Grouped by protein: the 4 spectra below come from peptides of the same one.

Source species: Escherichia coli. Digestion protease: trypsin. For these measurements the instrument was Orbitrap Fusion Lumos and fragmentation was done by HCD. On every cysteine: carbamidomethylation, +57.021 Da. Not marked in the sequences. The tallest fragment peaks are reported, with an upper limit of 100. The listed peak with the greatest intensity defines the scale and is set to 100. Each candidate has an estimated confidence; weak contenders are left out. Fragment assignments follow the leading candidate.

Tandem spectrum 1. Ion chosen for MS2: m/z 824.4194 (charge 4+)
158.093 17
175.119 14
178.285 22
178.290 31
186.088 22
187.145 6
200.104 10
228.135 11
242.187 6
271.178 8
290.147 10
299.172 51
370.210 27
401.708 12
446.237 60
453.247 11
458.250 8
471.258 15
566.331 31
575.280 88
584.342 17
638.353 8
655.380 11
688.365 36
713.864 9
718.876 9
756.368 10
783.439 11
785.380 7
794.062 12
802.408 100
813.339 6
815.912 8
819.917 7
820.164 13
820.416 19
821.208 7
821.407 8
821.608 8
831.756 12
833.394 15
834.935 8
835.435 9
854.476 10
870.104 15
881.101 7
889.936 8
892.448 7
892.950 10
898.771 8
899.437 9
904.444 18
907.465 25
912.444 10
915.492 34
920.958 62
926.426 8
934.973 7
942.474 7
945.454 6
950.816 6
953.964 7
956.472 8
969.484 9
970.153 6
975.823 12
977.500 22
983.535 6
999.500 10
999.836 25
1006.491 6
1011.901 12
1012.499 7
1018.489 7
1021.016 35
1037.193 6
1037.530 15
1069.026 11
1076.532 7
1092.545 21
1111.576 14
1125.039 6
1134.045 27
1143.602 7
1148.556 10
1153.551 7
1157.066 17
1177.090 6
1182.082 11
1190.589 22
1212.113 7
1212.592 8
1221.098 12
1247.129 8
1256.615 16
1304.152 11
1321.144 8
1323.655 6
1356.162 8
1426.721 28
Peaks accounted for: y1 +R at 175.119; y2 +D at 290.147; y4 +GV at 446.237; y5 +E at 575.280; y6 +L at 688.365; y7 +N at 802.408; y7^2 at 401.708; y8 +L at 915.492; y8^2 at 458.250; y10 +DL at 1143.602; y13 +PAD at 1426.721; y13^2 at 713.864; y15^2 +NK at 834.935; y16^2 +D at 892.448; y17^2 +G at 920.958; y18^2 +L at 977.500; y19^2 +S at 1021.016; y20^2 +E[+14.0157] at 1092.545; y21^2 +E at 1157.066; y22^2 +Q at 1221.098; y23^2 +A at 1256.615; y25^2 +AQ at 1356.162; y25^3 at 904.444; y27^3 +TI at 975.823; y28^3 +A at 999.500; y29^3 +L at 1037.193; b2 +NA at 186.088; b3 +L at 299.172; b4 +A at 370.210; b5 +T at 471.258; b6 +I at 584.342; b7 +A at 655.380; b8 +Q at 783.439; b9 +A at 854.476; b11 +QE at 1111.576; b18^2 at 934.973; b21^2 +PAD at 1076.532; b22^2 +D at 1134.045; b23^2 +L at 1190.589; b24^2 +L at 1247.129; b25^2 +N at 1304.152; y7-NH3 at 785.380; y17-NH3^2 at 912.444; y19-NH3^2 at 1012.499; y21-NH3^2 at 1148.556; y22-NH3^2 at 1212.592; b5-H2O at 453.247; b6-H2O at 566.331; b7-NH3 at 638.353; b13-H2O at 1323.655; b22-H2O^2 at 1125.039; b23-NH3^2 at 1182.082; a2 at 158.093; a3 at 271.178; precursor-H2O^4 at 819.917; precursor-NH3^4 at 820.164; int. AQ at 200.104; int. LN at 228.135; precursor-NH3^4 iso1 at 820.416; y15^2 iso1 at 835.435; y16^2 iso1 at 892.950; y28^3 iso1 at 999.836; y29^3 iso1 at 1037.530
Interpretation: NALATIAQAQEE[+14.0157]SLGDNKPADDLLNLEGVDR (prob. 85%)

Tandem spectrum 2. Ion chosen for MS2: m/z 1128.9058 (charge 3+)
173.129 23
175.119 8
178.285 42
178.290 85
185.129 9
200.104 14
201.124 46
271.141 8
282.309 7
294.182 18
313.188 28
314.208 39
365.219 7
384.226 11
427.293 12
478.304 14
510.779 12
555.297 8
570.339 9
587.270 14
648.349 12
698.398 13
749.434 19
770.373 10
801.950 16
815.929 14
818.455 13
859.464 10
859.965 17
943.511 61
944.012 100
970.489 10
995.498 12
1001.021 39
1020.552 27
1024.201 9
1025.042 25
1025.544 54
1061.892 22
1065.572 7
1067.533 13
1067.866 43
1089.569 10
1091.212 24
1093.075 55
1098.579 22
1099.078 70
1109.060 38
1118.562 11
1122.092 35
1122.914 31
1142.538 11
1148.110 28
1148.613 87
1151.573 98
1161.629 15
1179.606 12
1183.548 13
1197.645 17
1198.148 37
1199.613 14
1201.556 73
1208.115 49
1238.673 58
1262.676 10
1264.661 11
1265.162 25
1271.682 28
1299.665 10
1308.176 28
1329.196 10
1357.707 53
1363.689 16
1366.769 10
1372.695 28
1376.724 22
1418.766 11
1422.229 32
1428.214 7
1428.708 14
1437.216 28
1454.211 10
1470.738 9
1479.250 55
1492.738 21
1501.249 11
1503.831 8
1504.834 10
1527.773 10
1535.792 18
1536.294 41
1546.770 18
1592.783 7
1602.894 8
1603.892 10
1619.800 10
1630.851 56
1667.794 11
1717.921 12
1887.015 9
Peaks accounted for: y2 +FK at 294.182; y3 +A at 365.219; y4 +L at 478.304; y6 +RD at 749.434; y9 +GVD at 1020.552; y9^2 at 510.779; y11 +LE at 1262.676; y12 +N at 1376.724; y14 +LL at 1602.894; y14^2 at 801.950; y15 +D at 1717.921; y15^2 at 859.464; y18^2 +PAD at 1001.021; y20^2 +NK at 1122.092; y21^2 +D at 1179.606; y22^2 +G at 1208.115; y23^2 +L at 1264.661; y24^2 +S at 1308.176; y25^2 +E at 1372.695; y26^2 +E at 1437.216; y27^2 +Q at 1501.249; y29^3 +QA at 1067.533; y30^3 +A at 1091.212; b2 +IA at 185.129; b3 +Q at 313.188; b4 +A at 384.226; b7 +QEE at 770.373; b9 +SL at 970.489; b11 +GD at 1142.538; b16 at 1667.794; b21^2 at 1118.562; b27^2 at 1454.211; b30^2 +LAF at 1619.800; y22-NH3^2 at 1199.613; y24-NH3^2 at 1299.665; y25-H2O^2 at 1363.689; y26-H2O^2 at 1428.214; y26-NH3^2 at 1428.708; y27-NH3^2 at 1492.738; y28-H2O^2 at 1527.773; precursor-H2O^3 at 1122.914; int. AQA at 271.141; y15^2 iso1 at 859.965; y29^3 iso1 at 1067.866; y23^2 iso1 at 1265.162; y14 iso1 at 1603.892
Interpretation: IAQAQEESLGDNKPADDLLNLEGVDRDLAFK (prob. 99%)

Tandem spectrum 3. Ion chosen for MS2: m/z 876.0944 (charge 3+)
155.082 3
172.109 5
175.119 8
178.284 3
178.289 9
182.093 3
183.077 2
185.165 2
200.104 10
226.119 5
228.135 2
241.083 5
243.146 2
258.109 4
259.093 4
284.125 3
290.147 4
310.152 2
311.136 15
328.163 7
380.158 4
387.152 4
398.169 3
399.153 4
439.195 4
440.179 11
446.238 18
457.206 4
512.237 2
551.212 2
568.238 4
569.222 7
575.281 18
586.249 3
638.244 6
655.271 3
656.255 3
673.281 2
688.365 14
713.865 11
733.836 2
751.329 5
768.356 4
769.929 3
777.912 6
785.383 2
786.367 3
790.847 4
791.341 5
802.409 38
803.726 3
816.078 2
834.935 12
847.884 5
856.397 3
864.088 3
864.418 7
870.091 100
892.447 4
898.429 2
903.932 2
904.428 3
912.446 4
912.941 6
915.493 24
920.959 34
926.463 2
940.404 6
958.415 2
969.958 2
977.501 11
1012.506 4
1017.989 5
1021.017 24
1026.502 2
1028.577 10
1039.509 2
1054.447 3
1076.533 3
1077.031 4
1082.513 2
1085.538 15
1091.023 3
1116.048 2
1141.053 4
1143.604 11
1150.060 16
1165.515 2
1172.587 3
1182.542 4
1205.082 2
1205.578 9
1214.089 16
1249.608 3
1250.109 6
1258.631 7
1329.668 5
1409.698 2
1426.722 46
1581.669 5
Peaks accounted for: y1 +R at 175.119; y2 +D at 290.147; y4 +GV at 446.238; y5 +E at 575.281; y6 +L at 688.365; y7 +N at 802.409; y8 +L at 915.493; y9 +L at 1028.577; y10 +D at 1143.604; y11 +D at 1258.631; y12 +A at 1329.668; y13 +P at 1426.722; y13^2 at 713.865; y14^2 +K at 777.912; y15^2 +N at 834.935; y16^2 +D at 892.447; y17^2 +G at 920.959; y18^2 +L at 977.501; y19^2 +S at 1021.017; y20^2 +E at 1085.538; y21^2 +E at 1150.060; y22^2 +Q at 1214.089; y23^2 +A at 1249.608; b2 +QA at 200.104; b3 +Q at 328.163; b4 +E at 457.206; b5 +E at 586.249; b6 +S at 673.281; b7 +L at 786.367; b9 +GD at 958.415; b16^2 at 856.397; b17^2 +L at 912.941; b18^2 +N at 969.958; b19^2 +L at 1026.502; b20^2 +E at 1091.023; y7-NH3 at 785.383; y13-NH3 at 1409.698; y17-NH3^2 at 912.446; y19-NH3^2 at 1012.506; y20-H2O^2 at 1076.533; y20-NH3^2 at 1077.031; y21-H2O^2 at 1141.053; y22-H2O^2 at 1205.082; y22-NH3^2 at 1205.578; b2-H2O at 182.093; b2-NH3 at 183.077; b3-H2O at 310.152; b3-NH3 at 311.136; b4-H2O at 439.195; b4-NH3 at 440.179; b5-H2O at 568.238; b5-NH3 at 569.222; b6-H2O at 655.271; b6-NH3 at 656.255; b7-H2O at 768.356; b9-H2O at 940.404; b10-H2O at 1054.447; b11-H2O at 1182.542; b15-NH3 at 1581.669; b15-H2O^2 at 790.847; b15-NH3^2 at 791.341; b16-NH3^2 at 847.884; b17-H2O^2 at 903.932; b17-NH3^2 at 904.428; b19-NH3^2 at 1017.989; b20-NH3^2 at 1082.513; a2 at 172.109; precursor-H2O^3 at 870.091; int. LN at 228.135; int. EE-H2O at 241.083; int. NK at 243.146; int. QE at 258.109; int. EE at 259.093; int. PAD at 284.125; int. QEE at 387.152; int. PADD at 399.153; int. PADDL at 512.237; y23^2 iso1 at 1250.109
Interpretation: QAQEESLGDNKPADDLLNLEGVDR (prob. 99%)

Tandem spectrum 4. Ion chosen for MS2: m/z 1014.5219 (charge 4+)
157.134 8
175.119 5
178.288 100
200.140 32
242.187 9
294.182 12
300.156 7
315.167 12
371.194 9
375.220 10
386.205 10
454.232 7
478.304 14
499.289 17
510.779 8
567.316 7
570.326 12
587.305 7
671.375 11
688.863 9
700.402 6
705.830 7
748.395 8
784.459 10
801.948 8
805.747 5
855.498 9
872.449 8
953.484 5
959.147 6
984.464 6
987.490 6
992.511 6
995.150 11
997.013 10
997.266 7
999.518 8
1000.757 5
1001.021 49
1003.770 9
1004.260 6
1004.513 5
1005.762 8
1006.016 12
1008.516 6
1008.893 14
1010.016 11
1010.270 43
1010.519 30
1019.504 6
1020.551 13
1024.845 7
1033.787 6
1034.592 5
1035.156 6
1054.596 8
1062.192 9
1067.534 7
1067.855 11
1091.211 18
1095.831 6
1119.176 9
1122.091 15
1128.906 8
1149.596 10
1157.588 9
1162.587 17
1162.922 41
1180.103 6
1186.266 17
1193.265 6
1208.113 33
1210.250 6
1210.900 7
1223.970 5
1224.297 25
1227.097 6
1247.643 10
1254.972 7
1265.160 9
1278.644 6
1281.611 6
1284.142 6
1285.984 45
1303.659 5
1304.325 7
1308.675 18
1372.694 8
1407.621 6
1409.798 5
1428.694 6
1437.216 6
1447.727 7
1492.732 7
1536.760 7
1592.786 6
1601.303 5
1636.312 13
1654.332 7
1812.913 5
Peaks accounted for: y2 +FK at 294.182; y4 +LA at 478.304; y6^2 +RD at 375.220; y9 +GVD at 1020.551; y9^2 at 510.779; y10 +E at 1149.596; y12^2 +NL at 688.863; y14^2 +LL at 801.948; y18^2 at 1001.021; y20^2 +NK at 1122.091; y20^3 at 748.395; y22^2 +GD at 1208.113; y22^3 at 805.747; y24^3 +SL at 872.449; y25^2 +E at 1372.694; y26^2 +E at 1437.216; y28^2 +AQ at 1536.760; y28^3 at 1024.845; y29^3 +Q at 1067.534; y30^2 +A at 1636.312; y30^3 at 1091.211; y31^3 +I at 1128.906; y32^3 +T at 1162.587; y33^3 +A at 1186.266; y34^3 +L at 1223.970; y35^3 +A at 1247.643; y36^3 +N[+0.9840] at 1285.984; b2 +AK at 200.140; b3 +N[+0.9840] at 315.167; b4 +A at 386.205; b5 +L at 499.289; b6 +A at 570.326; b7 +T at 671.375; b8 +I at 784.459; b9 +A at 855.498; b11 +QA at 1054.596; b18 at 1812.913; b24^2 at 1227.097; b34^3 at 1193.265; b37^3 +LAF at 1303.659; y18-NH3^2 at 992.511; y26-NH3^2 at 1428.694; y27-NH3^2 at 1492.732; b20-NH3^2 at 1019.504; precursor-H2O^4 at 1010.016; precursor-NH3^4 at 1010.270; int. N[+0.9840]AL at 300.156; int. N[+0.9840]ALA at 371.194; precursor-NH3^4 iso1 at 1010.519; y32^3 iso1 at 1162.922
Interpretation: AKN[+0.9840]ALATIAQAQEESLGDNKPADDLLNLEGVDRDLAFK (prob. 99%)

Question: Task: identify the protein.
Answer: Transcription termination/antitermination protein NusA (nusA, P0AFF8).

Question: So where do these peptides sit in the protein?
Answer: AKNALATIAQAQEESLGDNKPADDLLNLEGVDRDLAFK (410-447), NALATIAQAQEESLGDNKPADDLLNLEGVDR (412-442), IAQAQEESLGDNKPADDLLNLEGVDRDLAFK (417-447), QAQEESLGDNKPADDLLNLEGVDR (419-442).

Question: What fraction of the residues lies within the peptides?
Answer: In residues: 38 of 495, or 8%.